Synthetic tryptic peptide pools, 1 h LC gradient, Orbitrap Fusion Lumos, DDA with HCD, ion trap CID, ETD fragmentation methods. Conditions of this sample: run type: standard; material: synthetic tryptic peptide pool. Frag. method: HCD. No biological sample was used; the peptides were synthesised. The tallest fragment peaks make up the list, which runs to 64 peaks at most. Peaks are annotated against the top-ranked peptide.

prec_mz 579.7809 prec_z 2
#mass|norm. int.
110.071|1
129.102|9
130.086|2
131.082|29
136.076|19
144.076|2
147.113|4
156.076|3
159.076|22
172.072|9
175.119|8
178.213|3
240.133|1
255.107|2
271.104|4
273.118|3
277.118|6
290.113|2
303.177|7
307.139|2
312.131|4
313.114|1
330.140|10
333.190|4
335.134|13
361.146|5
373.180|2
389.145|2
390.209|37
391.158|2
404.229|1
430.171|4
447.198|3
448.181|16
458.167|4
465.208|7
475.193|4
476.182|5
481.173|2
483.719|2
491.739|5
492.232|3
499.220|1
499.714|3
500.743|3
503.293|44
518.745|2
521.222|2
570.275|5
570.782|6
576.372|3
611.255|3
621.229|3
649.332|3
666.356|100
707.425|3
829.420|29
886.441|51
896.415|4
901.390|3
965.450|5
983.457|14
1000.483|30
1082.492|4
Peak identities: 131.08 a(2); 136.08 Y immonium; 144.08 int. NG-CO; 159.08 b(2); 172.07 int. NG; 175.12 y(1); 255.11 b(3)-H2O; 273.12 b(3); 303.18 y(2); 312.13 b(4)-H2O; 313.11 b(4)-NH3; 330.14 b(4); 335.13 int. NGY; 373.18 y(3)-NH3; 390.21 y(3); 475.19 b(5)-H2O; 476.18 b(5)-NH3; 491.74 y(8)-H2O++; 492.23 y(8)-NH3++; 500.74 y(8)++; 503.29 y(4); 649.33 y(5)-NH3; 666.36 y(5); 829.42 y(6); 886.44 y(7); 983.46 y(8)-NH3; 1000.48 y(8)
Best hit: SANGYYLSQR
Match probability: 99%
Mods: none | Calculated mass: 1157.5465 Da